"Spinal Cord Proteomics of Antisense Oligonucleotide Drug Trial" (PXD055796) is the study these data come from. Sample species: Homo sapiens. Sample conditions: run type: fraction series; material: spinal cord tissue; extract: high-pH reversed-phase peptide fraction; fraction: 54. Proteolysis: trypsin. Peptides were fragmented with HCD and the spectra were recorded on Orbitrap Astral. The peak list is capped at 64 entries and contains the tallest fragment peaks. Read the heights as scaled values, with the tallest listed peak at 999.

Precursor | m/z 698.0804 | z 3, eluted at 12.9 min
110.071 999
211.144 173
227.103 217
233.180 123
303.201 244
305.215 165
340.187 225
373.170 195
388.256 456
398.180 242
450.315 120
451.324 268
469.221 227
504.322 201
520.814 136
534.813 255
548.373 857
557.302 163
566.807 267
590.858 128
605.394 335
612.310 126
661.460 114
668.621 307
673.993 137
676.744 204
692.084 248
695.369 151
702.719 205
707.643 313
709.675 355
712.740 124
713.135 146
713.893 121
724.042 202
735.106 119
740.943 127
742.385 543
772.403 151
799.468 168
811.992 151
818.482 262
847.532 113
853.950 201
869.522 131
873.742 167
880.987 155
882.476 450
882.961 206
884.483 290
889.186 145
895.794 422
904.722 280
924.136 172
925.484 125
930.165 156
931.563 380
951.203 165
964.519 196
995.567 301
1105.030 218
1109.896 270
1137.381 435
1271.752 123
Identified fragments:
m/z 110.071: imm H
m/z 305.215: cleaved tag
m/z 451.324: y1
m/z 548.373: y2
m/z 566.807: b7++
m/z 661.460: y3
m/z 692.084: precursor-H2O+++
m/z 818.482: b5-CH4SO
m/z 847.532: y4
m/z 882.476: b5
m/z 931.563: b6-CH4SO
m/z 995.567: b6
ID: [+304.2071]-M[+15.9949]PLYGLHLWLPK[+304.2071]
Confidence: near certain, 99%
Chemical formula: C89[13C]14H160N18[15N]4O21S | Theoretical neutral mass: 2091.2200 Da | Explained intensity: 29% | Backbone bonds with an ion: 7 of 11 | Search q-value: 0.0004 | From protein: NADH-ubiquinone oxidoreductase chain 4 (MT-ND4, P03905) | Protein's organism: Homo sapiens | Neutral mass: 2091.219 Da